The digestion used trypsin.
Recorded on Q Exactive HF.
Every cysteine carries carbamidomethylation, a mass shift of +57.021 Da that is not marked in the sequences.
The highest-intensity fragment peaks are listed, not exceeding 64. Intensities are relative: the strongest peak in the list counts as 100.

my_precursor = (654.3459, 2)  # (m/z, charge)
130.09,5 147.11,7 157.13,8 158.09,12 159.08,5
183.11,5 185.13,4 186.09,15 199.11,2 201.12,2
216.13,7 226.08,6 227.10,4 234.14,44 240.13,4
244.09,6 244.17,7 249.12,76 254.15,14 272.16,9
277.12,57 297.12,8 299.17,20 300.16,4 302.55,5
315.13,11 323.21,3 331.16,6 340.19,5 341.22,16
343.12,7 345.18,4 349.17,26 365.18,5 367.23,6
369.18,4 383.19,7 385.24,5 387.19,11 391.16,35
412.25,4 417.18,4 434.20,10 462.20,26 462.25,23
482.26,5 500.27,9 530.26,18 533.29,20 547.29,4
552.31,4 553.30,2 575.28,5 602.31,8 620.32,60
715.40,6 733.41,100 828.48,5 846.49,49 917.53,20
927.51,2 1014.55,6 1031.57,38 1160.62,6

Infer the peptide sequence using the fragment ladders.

At charge 2+, a precursor m/z of 654.3459 gives a neutral mass of 1306.677 Da.

In the y series, reading runs from the C-terminus and begins at water plus a proton (19.018):
y1 147.11: +128.09 = K
y2 234.14: +87.03 = S
y3 349.17: +115.03 = D
y4 462.25: +113.08 = L/I
y5 533.29: +71.04 = A
y6 620.32: +87.03 = S
y7 733.41: +113.09 = L/I
y8 846.49: +113.08 = L/I
y9 917.53: +71.04 = A
y10 1031.57: +114.04 = N
y11 1160.62: +129.05 = E
The gap from the last y ion to the whole peptide (MH+) is 147.06, which corresponds to F

b ions: N-terminus first, starting mass one proton (1.007):
b2 277.12: +276.11 = possibly E + F (order not shown)
b3 391.16: +114.04 = N
b4 462.20: +71.04 = A
b5 575.28: +113.08 = L/I

Matched to FENAILSALDSK, 1306.677 Da calc. These steps cannot tell L from I.

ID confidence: firm
Assignments: 130.09: y1-NH3, 147.11: y1, 157.13: internal-AI-CO, 158.09: internal-NA-CO, 159.08: internal-SA, 183.11: internal-LS-H2O, 185.13: internal-AI, 186.09: internal-NA, 201.12: internal-LS, 216.13: y2-H2O, 226.08: internal-EN-H2O, 234.14: y2, 244.09: internal-EN, 249.12: a2, 254.15: internal-LSA-H2O, 272.16: internal-LSA, 277.12: b2, 297.12: internal-ENA-H2O, 299.17: internal-NAI, 300.16: internal-ALD, 315.13: internal-ENA, 331.16: y3-H2O, 349.17: y3, 385.24: internal-AILS, 387.19: internal-SALD, 391.16: b3, 412.25: internal-NAIL, 434.20: a4, 462.20: b4, 462.25: y4, 533.29: y5, 547.29: a5, 575.28: b5, 602.31: y6-H2O, 620.32: y6, 715.40: y7-H2O, 733.41: y7, 828.48: y8-H2O, 846.49: y8, 917.53: y9, 1014.55: y10-NH3, 1031.57: y10, 1160.62: y11